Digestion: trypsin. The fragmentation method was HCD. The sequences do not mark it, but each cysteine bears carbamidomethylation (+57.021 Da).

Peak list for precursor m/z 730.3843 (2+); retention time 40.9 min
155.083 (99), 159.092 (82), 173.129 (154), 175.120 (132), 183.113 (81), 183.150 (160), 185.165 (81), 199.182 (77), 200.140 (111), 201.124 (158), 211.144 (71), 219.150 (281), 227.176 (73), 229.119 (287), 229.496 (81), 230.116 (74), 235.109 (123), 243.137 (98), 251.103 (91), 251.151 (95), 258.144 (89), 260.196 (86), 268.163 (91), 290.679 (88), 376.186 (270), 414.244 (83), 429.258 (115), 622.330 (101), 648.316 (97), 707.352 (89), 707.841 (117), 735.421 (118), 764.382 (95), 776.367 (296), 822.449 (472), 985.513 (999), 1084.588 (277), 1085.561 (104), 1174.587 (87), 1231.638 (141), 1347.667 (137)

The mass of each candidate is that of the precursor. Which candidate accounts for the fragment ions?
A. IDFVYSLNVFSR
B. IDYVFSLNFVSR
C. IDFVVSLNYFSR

A - IDFVYSLNVFSR.

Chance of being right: 0.99
Ion assignments: y1 175.120, y5 622.330, y6 735.421, y7 822.449, y8 985.513, y9 1084.588, y10 1231.638, b2 229.119, b3 376.186, b6-H2O 707.352, a2 201.124, internal-FS 235.109, internal-YS 251.103